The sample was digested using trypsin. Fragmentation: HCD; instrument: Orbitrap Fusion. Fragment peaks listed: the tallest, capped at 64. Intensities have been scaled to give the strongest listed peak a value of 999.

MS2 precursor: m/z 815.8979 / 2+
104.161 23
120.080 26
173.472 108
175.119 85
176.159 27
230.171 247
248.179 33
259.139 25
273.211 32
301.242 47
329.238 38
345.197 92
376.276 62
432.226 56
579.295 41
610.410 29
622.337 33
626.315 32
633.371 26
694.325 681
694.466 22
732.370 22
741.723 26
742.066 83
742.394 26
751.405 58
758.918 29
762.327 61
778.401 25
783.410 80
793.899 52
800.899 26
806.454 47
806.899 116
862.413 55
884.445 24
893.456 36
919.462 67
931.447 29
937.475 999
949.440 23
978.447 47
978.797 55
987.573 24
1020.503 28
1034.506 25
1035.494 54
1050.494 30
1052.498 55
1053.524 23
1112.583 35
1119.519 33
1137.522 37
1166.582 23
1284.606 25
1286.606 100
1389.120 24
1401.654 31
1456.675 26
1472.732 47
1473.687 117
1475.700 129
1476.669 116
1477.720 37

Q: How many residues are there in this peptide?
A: 13 residues.

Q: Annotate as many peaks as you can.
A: [(175.12, "y1"), (937.48, "y9"), (1052.50, "y10"), (1286.61, "y12"), (345.20, "b1"), (432.23, "b2"), (579.30, "b3"), (694.33, "b4"), (862.41, "b6"), (949.44, "b7"), (1050.49, "b8"), (1137.52, "b9"), (1284.61, "b10"), (1456.68, "b12"), (259.14, "y2-NH3"), (919.46, "y9-H2O"), (931.45, "b7-H2O"), (1119.52, "b9-H2O"), (806.90, "p-H2O 2+"), (120.08, "immonium F"), (230.17, "tag ion")]

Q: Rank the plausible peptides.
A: (tmt)-DSFDPASTSFATR, very strong, 99%

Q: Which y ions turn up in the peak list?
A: y1, y9, y10 and y12.

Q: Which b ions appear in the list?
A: b1, b2, b3, b4, b6, b7, b8, b9, b10 and b12.

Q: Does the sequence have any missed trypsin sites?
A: No missed sites.

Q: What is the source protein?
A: Uncharacterized protein (CHLRE_03g157100v5, A0A2K3DW44), residues 343 to 355.